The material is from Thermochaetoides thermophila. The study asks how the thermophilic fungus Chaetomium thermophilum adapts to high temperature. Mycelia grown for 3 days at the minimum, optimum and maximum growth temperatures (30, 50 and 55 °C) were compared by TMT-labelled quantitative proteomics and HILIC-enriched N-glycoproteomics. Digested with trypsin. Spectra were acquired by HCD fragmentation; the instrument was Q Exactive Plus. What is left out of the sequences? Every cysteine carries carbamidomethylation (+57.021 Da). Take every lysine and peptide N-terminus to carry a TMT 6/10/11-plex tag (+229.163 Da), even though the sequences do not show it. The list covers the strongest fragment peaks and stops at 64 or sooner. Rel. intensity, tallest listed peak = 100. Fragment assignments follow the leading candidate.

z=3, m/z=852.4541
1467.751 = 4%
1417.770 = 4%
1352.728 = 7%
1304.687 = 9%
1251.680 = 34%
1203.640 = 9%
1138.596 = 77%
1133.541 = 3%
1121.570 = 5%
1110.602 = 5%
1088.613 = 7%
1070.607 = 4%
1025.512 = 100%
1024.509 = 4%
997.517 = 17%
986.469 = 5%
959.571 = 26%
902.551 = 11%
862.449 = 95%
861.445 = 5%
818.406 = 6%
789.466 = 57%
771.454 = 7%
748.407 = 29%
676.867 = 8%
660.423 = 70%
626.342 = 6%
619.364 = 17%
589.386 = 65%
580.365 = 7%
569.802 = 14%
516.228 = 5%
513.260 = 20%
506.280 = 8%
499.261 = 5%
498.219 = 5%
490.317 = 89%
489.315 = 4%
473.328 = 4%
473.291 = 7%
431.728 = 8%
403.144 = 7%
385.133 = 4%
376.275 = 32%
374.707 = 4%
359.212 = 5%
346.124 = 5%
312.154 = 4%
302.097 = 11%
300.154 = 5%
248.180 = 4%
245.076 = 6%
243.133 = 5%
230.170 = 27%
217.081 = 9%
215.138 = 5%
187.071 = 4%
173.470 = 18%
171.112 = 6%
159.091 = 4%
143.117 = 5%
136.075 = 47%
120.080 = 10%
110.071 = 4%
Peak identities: 376.275 -> y1, 490.317 -> y2, 589.386 -> y3, 660.423 -> y4, 789.466 -> y5, 902.551 -> y6, 959.571 -> y7, 1088.613 -> y8, 1203.640 -> y9, 1304.687 -> y10, 1417.770 -> y11, 359.212 -> b1, 506.280 -> b2, 619.364 -> b3, 748.407 -> b4, 862.449 -> b5, 1025.512 -> b6, 1138.596 -> b7, 1251.680 -> b8, 1352.728 -> b9, 1467.751 -> b10, 473.291 -> y2-NH3, 771.454 -> y5-H2O, 1070.607 -> y8-H2O, 1121.570 -> b7-NH3, 997.517 -> a6, 1110.602 -> a7, 143.117 -> internal-GL-CO, 171.112 -> internal-GL, 187.071 -> internal-EG, 215.138 -> internal-LT, 217.081 -> internal-TD, 243.133 -> internal-LE, 245.076 -> internal-DE, 300.154 -> internal-EGL, 302.097 -> internal-DEG, 346.124 -> internal-TDE, 403.144 -> internal-TDEG, 120.080 -> imm F, 136.075 -> imm Y, 230.170 -> tag ion
Peptide: EFLENYLLTDEGLEAVNK
Confidence in the match: very high, 99%
Molecular formula: C110[13C]8H185N23[15N]2O37
Intensity explained: 86%
Protein match: Maltose/maltodextrin-binding periplasmic protein (malE, P0AEX9)
Species: Escherichia coli
Neutral mass: 2554.340 Da
Residues whose order the peaks leave open: none